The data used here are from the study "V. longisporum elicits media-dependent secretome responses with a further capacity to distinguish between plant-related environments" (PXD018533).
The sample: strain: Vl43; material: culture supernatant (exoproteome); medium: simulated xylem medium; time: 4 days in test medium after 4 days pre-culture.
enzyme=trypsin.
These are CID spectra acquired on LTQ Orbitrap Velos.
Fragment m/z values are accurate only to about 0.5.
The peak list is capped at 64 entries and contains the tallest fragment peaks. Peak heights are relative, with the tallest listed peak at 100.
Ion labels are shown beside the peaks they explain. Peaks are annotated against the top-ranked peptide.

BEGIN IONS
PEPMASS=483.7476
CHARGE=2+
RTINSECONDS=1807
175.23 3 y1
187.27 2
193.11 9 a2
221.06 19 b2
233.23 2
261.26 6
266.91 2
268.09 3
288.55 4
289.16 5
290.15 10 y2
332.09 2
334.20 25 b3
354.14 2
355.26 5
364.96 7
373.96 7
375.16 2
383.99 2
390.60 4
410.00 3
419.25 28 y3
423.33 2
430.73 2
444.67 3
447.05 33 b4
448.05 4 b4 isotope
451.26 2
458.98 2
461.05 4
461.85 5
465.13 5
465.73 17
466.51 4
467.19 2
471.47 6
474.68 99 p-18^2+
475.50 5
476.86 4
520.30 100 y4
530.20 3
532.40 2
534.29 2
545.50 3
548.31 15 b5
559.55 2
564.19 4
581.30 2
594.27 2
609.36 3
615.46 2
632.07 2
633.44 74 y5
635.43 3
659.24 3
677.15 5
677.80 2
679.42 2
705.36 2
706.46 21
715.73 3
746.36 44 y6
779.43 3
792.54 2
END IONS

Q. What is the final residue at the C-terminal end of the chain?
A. Arginine (R).

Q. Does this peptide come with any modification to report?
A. The answer is no.

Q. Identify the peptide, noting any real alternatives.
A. GYLLTEDR
Assignment confidence: secure

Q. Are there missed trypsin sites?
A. Count: 0.

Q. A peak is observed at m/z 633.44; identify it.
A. At m/z 633.44: y5, corresponding to the last 5 residues (LTEDR), charge 1+.

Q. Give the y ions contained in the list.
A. y1, y2, y3, y4, y5 and y6.